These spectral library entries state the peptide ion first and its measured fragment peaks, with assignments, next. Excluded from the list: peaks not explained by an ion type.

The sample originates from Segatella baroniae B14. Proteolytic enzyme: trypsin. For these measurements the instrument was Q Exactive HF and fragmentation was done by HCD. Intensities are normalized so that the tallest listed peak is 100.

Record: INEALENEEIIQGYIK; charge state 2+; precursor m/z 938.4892
129.1024: 10 <y1-H2O> / 130.0865: 8 <y1-NH3>
136.0758: 9 <Y immonium> / 147.1126: 13 <y1>
200.1396: 6 <a2> / 201.0871: 8 <internal EA>
211.1076: 15 <b2-NH3> / 216.0969: 6 <internal NE-CO>
226.0817: 11 <internal NE-H2O> / 228.1342: 56 <b2>
242.1499: 5 <internal IQ> / 243.1332: 10 <internal LE>
244.0927: 44 <internal NE> / 260.1966: 16 <y2>
297.1195: 14 <internal NEA-H2O> / 314.1715: 8 <internal EAL>
315.1295: 67 <internal NEA> / 340.1498: 15 <b3-NH3>
349.1510: 8 <internal QGY> / 357.1764: 55 <b3>
373.1341: 8 <internal ENE> / 411.1870: 35 <b4-NH3>
423.2592: 9 <y3> / 428.2136: 59 <b4>
462.2329: 9 <internal IQGY> / 480.2816: 61 <y4>
486.2189: 13 <internal LENE> / 541.3004: 11 <b5>
591.3145: 23 <y5-NH3> / 608.3406: 58 <y5>
670.3459: 8 <b6> / 721.4243: 65 <y6>
767.3577: 6 <b7-NH3> / 784.3834: 6 <b7>
834.5093: 33 <y7> / 896.4001: 7 <b8-NH3>
913.4232: 9 <b8> / 963.5530: 46 <y8>
1025.4406: 7 <b9-NH3> / 1042.4713: 8 <b9>
1092.5948: 35 <y9> / 1189.5997: 15 <y10-NH3>
1206.6355: 80 <y10> / 1317.6682: 19 <y11-H2O>
1335.6790: 100 <y11> / 1431.7339: 7 <y12-NH3>
1448.7617: 63 <y12> / 1519.7980: 36 <y13>
1648.8376: 15 <y14>
Reliability: near certain

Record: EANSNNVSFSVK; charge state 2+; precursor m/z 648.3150
102.0553: 14 <a1> / 120.0806: 7 <F immonium>
129.1023: 27 <y1-H2O> / 130.0864: 21 <y1-NH3>
147.1129: 41 <y1> / 173.0921: 37 <a2>
174.0864: 9 <internal NS-CO> / 183.0765: 34 <b2-H2O>
186.0870: 9 <internal AN> / 201.0863: 17 <b2>
202.0822: 18 <internal NS> / 246.1817: 16 <y2>
297.1193: 40 <b3-H2O> / 315.1301: 6 <b3>
333.2136: 43 <y3> / 384.1498: 13 <b4-H2O>
480.2806: 29 <y4> / 539.7634: 8 <y10-NH3²⁺>
567.3137: 100 <y5> / 666.3846: 30 <y6>
711.2994: 7 <b7-H2O> / 780.4258: 45 <y7>
877.4477: 10 <y8-NH3> / 894.4689: 41 <y8>
964.4785: 10 <y9-NH3> / 981.5009: 41 <y9>
1078.5114: 6 <y10-NH3> / 1095.5389: 23 <y10>
Reliability: near certain